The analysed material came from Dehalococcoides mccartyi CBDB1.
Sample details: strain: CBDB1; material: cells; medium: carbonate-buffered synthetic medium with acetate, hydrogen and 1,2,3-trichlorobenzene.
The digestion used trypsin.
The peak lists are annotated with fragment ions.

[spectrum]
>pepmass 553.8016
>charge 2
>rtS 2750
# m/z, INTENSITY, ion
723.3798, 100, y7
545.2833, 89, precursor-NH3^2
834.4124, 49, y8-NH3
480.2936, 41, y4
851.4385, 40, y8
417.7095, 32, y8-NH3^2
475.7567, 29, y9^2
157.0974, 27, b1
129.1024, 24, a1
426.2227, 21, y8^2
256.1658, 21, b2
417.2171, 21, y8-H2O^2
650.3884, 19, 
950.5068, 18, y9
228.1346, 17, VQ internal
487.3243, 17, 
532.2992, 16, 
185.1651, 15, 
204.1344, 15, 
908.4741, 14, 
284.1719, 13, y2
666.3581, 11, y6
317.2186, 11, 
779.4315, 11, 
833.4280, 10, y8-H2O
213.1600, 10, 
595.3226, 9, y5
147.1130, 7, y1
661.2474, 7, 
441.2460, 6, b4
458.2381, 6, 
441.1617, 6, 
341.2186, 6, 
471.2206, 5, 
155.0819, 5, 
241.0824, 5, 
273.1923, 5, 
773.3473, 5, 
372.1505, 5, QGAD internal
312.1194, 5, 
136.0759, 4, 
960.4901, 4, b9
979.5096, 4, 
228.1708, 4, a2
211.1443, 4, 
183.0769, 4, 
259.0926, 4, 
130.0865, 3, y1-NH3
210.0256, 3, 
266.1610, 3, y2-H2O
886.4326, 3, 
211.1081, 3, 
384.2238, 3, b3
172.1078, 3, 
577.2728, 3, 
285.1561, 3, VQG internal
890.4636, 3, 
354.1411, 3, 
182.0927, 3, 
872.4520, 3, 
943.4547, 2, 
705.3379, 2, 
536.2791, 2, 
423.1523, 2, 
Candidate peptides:
  [Carbamyl]-LVQGADPVHK | 80%
  something unlisted | 20%
Measured neutral mass: 1105.589 Da